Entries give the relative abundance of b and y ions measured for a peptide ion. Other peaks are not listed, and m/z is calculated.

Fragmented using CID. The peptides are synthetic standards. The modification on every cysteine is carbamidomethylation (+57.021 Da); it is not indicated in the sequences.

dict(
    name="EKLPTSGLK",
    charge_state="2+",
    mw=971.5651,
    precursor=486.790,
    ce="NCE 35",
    peakList=[
    (147.113,8,"y1"),
    (234.644,1,"b4++"),
    (258.145,69,"b2"),
    (260.197,1,"y2"),
    (285.168,4,"b5++"),
    (301.679,11,"y6++"),
    (317.218,13,"y3"),
    (357.195,6,"b7++"),
    (358.221,63,"y7++"),
    (371.229,284,"b3"),
    (404.250,25,"y4"),
    (422.269,180,"y8++"),
    (468.282,26,"b4"),
    (505.298,39,"y5"),
    (569.329,6,"b5"),
    (602.351,1000,"y6"),
    (713.383,2,"b7"),
    (715.435,593,"y7"),
    (826.467,24,"b8"),
    (843.530,9,"y8")
]
)

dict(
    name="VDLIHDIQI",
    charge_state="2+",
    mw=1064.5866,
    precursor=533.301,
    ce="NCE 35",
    peakList=[
    (215.103,32,"b2"),
    (260.160,63,"y2"),
    (313.169,1,"y5++"),
    (328.187,20,"b3"),
    (369.711,2,"y6++"),
    (373.245,8,"y3"),
    (403.724,23,"b7++"),
    (426.253,34,"y7++"),
    (441.271,12,"b4"),
    (467.753,1000,"b8++"),
    (483.766,5,"y8++"),
    (488.271,13,"y4"),
    (578.330,24,"b5"),
    (625.330,29,"y5"),
    (693.357,27,"b6"),
    (738.414,17,"y6"),
    (806.441,229,"b7"),
    (851.499,36,"y7"),
    (934.499,277,"b8"),
    (966.525,7,"y8")
]
)

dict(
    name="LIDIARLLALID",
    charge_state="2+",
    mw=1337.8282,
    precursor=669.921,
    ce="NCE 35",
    peakList=[
    (227.175,69,"b2"),
    (247.129,146,"y2"),
    (342.202,38,"b3"),
    (360.213,93,"y3"),
    (398.258,10,"b7++"),
    (431.250,149,"y4"),
    (455.286,24,"b4"),
    (490.319,169,"b9++"),
    (499.324,35,"y9++"),
    (526.324,28,"b5"),
    (544.334,27,"y5"),
    (546.861,1000,"b10++"),
    (603.403,859,"b11++"),
    (613.379,619,"y11++"),
    (657.418,15,"y6"),
    (682.425,27,"b6"),
    (795.509,44,"b7"),
    (813.519,14,"y7"),
    (884.556,22,"y8"),
    (908.593,447,"b8"),
    (979.630,279,"b9"),
    (1092.714,482,"b10"),
    (1112.667,22,"y10")
]
)

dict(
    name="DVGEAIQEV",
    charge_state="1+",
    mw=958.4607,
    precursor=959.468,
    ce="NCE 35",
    peakList=[
    (272.124,2,"b3"),
    (375.187,71,"y3"),
    (401.167,15,"b4"),
    (472.204,89,"b5"),
    (488.271,56,"y4"),
    (559.309,35,"y5"),
    (585.288,385,"b6"),
    (688.351,16,"y6"),
    (713.346,384,"b7"),
    (745.373,169,"y7"),
    (842.389,1000,"b8")
]
)